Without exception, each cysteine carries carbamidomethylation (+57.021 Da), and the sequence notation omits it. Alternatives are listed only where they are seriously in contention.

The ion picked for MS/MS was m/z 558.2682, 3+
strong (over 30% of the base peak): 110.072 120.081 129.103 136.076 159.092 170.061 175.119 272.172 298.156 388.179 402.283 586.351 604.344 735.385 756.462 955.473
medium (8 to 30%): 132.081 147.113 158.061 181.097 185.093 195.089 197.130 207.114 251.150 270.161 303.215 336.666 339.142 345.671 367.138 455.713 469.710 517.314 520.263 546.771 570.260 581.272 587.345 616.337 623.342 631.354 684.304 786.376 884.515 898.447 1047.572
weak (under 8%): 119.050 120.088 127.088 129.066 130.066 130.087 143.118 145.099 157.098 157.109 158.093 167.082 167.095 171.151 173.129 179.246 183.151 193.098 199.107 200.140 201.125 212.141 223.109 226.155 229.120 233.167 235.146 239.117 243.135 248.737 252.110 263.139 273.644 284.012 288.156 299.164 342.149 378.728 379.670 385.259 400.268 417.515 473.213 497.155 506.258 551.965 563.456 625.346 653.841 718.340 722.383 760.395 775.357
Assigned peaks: 175.119 -> y(1), 303.215 -> y(2), 402.283 -> y(3), 517.314 -> y(4), 604.344 -> y(5), 735.385 -> y(6), 898.447 -> y(7), 955.473 -> y(8), 546.771 -> y(9)^2+, 653.841 -> y(11)^2+, 367.138 -> b(4), 581.272 -> b(6), 718.340 -> b(7), 775.357 -> b(8), 388.179 -> b(8)^2+, 469.710 -> b(9)^2+, 157.109 -> y(1)-H2O, 158.093 -> y(1)-NH3, 385.259 -> y(3)-NH3, 339.142 -> a(4), 167.095 -> internal-GH-CO, 195.089 -> internal-GH, 239.117 -> internal-TH, 251.150 -> internal-HL, 252.110 -> internal-GGH, 110.072 -> Imm-H, 136.076 -> Imm-Y
Call: DGGHLTHGYMSDVKR (confidence 0.99)
Modifications: none | Theoretical neutral mass: 1671.7787 Da | Intensity explained: 43% | Cleavages seen: 10 of 14 | From protein: Serine hydroxymethyltransferase, mitochondrial (SHMT2, P34897) | Location: 168-182 | Residues the ladder does not order: D1-H4, L5-T6

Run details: This one is from Homo sapiens. Precursor fragmentation: HCD.